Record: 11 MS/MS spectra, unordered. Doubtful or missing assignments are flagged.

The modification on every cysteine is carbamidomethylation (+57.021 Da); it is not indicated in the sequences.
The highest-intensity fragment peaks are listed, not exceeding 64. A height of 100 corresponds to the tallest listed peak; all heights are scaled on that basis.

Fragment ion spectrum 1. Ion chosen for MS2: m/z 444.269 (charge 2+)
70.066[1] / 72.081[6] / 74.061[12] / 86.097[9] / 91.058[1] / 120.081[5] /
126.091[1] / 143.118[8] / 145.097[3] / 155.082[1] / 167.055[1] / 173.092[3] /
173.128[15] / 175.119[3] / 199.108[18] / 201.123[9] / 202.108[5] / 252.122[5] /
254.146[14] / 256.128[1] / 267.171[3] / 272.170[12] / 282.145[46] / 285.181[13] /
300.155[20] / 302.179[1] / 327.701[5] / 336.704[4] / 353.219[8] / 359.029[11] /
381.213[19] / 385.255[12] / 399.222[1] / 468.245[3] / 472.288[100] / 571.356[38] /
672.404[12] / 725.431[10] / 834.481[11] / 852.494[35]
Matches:
#1 SKTVSLPR (prob. 95%)
Calculated monoisotopic mass: 886.5236 Da
Annotated peaks:
472.288  y4
571.356  y5
300.155  b3-NH3
199.108  b2-NH3
173.128  int. TV-CO
272.170  y2
74.061  imm T
672.404  y6
385.255  y3
201.123  int. TV
86.097  imm L/I
72.081  imm V
327.701  y6-H2O^2
336.704  y6^2
175.119  y1
399.222  b4-NH3
70.066  imm P

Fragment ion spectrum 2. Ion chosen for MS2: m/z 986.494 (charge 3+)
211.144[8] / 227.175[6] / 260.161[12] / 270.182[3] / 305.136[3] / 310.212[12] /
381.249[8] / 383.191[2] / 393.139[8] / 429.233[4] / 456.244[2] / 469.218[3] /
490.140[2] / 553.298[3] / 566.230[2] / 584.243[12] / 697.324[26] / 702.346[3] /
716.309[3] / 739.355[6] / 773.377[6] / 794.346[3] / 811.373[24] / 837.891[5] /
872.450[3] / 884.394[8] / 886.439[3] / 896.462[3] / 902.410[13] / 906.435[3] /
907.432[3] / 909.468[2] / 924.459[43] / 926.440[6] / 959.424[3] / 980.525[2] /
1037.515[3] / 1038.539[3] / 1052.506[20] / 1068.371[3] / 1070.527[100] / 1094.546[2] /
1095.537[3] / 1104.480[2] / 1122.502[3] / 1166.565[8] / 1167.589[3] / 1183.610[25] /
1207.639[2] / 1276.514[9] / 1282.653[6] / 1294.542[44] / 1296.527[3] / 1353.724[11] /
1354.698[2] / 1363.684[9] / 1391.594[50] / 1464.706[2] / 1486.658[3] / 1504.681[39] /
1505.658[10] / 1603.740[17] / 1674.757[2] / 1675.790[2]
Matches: unidentified

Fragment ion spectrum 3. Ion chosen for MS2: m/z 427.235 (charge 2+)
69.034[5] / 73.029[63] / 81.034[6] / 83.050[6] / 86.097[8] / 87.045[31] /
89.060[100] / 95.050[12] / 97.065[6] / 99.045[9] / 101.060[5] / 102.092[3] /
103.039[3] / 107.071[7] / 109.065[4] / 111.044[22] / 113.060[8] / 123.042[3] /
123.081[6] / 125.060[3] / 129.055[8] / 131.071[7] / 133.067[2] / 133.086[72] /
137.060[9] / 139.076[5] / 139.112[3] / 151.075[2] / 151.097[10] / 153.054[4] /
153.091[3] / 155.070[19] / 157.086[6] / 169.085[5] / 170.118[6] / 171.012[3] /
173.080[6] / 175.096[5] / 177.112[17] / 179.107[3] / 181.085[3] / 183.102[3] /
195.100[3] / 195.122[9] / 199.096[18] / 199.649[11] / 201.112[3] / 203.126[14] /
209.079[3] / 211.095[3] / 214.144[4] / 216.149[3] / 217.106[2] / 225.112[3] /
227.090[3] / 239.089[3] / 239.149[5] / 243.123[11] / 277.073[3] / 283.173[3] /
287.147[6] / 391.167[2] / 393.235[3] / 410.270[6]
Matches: unknown

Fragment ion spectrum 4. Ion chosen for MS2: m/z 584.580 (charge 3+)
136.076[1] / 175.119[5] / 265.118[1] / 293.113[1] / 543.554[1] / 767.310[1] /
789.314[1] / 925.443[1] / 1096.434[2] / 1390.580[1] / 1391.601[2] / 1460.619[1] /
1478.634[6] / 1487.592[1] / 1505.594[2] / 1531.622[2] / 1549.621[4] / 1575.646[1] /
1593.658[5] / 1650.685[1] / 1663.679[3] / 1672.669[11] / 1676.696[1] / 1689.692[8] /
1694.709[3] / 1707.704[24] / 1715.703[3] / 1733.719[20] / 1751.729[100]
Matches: unidentified

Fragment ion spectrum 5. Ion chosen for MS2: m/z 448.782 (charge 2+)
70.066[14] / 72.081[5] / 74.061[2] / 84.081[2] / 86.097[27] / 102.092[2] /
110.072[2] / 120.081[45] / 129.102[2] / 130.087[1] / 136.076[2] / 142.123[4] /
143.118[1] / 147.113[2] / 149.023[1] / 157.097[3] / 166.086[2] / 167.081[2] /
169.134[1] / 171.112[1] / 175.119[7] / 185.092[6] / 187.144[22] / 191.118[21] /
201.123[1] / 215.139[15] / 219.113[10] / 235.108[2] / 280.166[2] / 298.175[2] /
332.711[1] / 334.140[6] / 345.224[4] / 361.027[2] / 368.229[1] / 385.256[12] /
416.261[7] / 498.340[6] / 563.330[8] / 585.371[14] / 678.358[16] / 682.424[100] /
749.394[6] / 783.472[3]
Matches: no peptide assigned

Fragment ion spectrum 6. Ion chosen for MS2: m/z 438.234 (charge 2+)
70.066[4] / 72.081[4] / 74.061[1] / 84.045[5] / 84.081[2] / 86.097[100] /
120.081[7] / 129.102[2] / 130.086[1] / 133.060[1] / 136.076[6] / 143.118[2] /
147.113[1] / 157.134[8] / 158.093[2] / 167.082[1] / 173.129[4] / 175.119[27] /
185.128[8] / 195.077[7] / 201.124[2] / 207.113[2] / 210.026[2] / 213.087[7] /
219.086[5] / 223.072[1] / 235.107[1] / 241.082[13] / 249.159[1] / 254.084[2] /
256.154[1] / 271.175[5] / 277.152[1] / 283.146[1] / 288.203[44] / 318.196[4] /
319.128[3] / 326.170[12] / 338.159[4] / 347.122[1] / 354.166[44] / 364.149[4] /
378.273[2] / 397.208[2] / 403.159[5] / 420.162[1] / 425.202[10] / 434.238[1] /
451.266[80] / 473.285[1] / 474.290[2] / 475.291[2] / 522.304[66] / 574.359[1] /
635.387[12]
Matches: none found

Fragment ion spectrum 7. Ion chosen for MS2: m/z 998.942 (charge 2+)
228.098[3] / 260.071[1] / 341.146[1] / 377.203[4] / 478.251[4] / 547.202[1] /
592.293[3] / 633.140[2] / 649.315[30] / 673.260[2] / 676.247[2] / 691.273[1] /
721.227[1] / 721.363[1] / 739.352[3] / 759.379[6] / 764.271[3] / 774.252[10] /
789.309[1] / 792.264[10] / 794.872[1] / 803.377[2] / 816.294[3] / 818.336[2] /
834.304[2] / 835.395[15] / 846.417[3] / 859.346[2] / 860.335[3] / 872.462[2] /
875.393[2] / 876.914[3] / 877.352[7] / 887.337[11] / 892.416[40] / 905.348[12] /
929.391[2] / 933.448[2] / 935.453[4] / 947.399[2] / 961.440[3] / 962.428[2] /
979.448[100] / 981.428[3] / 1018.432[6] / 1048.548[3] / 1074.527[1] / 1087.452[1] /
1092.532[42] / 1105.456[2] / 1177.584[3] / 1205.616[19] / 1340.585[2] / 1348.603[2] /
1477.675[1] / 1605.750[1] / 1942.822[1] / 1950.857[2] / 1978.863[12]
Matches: unassigned

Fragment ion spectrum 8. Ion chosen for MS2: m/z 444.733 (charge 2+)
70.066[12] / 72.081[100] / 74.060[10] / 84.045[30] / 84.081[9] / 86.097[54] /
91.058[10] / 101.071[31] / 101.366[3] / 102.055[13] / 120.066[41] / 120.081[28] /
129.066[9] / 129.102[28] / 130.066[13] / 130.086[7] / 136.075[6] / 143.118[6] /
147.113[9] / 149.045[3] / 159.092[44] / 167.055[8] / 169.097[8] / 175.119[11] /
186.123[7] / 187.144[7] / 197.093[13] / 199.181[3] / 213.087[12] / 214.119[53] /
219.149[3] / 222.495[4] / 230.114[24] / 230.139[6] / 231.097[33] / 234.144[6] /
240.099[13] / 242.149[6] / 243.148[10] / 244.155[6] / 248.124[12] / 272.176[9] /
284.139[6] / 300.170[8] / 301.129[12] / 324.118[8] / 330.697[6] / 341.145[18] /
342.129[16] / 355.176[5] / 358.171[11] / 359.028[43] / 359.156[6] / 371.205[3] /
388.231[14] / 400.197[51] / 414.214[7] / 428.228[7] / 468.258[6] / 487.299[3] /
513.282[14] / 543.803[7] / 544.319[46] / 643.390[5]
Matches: not identified

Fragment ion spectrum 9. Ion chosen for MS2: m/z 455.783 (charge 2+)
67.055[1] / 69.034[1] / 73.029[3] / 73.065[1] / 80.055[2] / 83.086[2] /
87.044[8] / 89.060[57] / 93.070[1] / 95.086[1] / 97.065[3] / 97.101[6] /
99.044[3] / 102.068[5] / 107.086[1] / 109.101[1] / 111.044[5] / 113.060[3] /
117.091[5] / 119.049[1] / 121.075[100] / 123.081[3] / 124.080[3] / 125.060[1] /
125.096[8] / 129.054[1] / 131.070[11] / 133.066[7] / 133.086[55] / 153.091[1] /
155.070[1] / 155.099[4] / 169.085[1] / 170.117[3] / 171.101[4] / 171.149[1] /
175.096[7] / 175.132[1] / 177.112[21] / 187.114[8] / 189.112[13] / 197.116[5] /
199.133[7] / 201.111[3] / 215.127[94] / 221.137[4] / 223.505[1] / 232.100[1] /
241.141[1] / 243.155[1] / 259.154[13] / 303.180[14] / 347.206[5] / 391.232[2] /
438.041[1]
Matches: unknown

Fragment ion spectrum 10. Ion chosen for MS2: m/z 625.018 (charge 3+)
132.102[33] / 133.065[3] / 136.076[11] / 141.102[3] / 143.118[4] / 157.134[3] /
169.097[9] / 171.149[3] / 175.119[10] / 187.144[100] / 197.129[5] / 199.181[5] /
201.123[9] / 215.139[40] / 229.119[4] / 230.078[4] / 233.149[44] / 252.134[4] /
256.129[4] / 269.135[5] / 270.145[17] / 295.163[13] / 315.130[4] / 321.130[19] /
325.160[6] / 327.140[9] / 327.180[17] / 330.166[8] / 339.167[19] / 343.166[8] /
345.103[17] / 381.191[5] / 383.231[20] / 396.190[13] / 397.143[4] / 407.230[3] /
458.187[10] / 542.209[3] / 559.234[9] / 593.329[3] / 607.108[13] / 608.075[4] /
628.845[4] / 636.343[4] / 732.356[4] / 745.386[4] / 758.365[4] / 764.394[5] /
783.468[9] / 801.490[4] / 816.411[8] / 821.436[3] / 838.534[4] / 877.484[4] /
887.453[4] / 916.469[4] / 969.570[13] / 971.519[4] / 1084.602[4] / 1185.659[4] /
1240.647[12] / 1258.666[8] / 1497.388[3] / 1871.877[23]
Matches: no reliable match

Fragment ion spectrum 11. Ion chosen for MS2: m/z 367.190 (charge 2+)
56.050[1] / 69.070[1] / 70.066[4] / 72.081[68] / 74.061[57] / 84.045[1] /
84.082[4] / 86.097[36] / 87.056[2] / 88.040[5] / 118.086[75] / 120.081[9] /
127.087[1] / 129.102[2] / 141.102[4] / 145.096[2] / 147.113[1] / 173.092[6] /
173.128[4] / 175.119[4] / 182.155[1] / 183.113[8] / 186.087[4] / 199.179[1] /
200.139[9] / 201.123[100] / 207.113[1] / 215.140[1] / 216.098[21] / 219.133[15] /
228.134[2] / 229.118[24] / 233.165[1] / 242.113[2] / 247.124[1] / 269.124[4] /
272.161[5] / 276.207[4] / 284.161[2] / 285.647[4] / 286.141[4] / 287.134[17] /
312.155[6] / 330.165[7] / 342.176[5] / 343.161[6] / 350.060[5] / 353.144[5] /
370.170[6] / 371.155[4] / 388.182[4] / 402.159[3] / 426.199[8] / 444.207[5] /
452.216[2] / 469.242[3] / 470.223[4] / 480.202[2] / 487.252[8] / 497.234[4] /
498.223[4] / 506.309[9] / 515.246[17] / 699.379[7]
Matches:
#1 DLTNATV (prob. 70%)
Annotated peaks:
201.123  a2
118.086  y1
72.081  imm V
74.061  imm T
86.097  imm L/I
229.118  b2
216.098  int. TN
287.134  int. TNA
515.246  b5
219.133  y2
487.252  y5-H2O
426.199  b4-H2O
330.165  b3
312.155  b3-H2O
173.092  int. AT
88.040  a1
272.161  y3-H2O
444.207  b4
186.087  int. NA
388.182  int. TNAT
498.223  b5-NH3
269.124  int. TNA-H2O
497.234  b5-H2O
145.096  int. AT-CO
87.056  imm N
215.140  int. LT

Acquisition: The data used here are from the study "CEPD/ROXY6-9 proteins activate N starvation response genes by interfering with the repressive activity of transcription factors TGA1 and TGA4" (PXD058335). The material is from Arabidopsis thaliana. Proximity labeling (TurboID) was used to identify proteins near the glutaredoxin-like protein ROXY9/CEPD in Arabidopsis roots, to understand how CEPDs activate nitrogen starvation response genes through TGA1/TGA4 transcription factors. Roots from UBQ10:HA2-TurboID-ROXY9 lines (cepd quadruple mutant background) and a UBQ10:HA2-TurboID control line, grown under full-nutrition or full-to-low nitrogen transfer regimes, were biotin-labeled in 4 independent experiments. The digesting enzyme was trypsin. MS used: Q Exactive HF. Charge deconvolution was applied to those fragments whose charge was readable.